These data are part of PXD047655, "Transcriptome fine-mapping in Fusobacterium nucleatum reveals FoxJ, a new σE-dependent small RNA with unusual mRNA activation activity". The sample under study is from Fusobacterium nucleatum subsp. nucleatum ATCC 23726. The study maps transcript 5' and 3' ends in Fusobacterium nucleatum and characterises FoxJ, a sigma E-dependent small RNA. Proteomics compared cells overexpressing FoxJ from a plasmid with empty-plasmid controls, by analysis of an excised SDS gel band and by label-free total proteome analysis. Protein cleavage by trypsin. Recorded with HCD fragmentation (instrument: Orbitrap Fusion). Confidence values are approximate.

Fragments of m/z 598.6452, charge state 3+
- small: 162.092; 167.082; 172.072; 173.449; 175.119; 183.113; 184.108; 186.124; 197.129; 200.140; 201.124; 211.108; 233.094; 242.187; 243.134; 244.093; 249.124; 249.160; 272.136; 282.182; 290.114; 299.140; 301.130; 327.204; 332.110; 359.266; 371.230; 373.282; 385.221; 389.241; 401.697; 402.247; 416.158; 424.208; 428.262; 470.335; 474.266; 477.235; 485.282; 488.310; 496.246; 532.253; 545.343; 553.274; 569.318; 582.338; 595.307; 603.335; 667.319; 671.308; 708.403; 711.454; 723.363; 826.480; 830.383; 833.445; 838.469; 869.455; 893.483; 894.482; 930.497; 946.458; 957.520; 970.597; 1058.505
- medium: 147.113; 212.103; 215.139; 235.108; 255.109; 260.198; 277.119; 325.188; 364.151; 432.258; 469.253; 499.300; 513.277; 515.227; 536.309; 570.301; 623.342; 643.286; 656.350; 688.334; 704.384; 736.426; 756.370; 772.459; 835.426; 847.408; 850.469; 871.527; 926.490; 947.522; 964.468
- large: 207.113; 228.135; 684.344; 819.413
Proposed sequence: DRLQGNYPNLSFEIK
How sure: 0.99
PTMs: none
Mass error: +1.7 ppm
Taxon: Fusobacterium nucleatum
Residues the ladder does not order: D1-R2
Explained peaks: 147.113 (y1), 260.198 (y2), 389.241 (y3), 536.309 (y4), 623.342 (y5), 736.426 (y6), 850.469 (y7), 947.522 (y8), 474.266 (y8++), 272.136 (b2), 385.221 (b3), 513.277 (b4), 570.301 (b5), 684.344 (b6), 847.408 (b7), 424.208 (b7++), 1058.505 (b9), 242.187 (y2-H2O), 371.230 (y3-H2O), 833.445 (y7-NH3), 930.497 (y8-NH3), 255.109 (b2-NH3), 184.108 (b3-H2O++), 553.274 (b5-NH3), 667.319 (b6-NH3), 830.383 (b7-NH3), 485.282 (a4), 656.350 (a6), 819.413 (a7), 325.188 (int PNL), 364.151 (int SFE), 477.235 (int LSFE), 688.334 (int PNLSFE)
Probably co-isolated: HYDVQLIGGMVLHQGK, charge 3, m/z 598.98; its peaks: 301.130 (b2), 416.158 (b3), 469.253 (y4), 515.227 (b4), 582.338 (y5), 643.286 (b5), 756.370 (b6), 869.455 (b7), 926.490 (y9)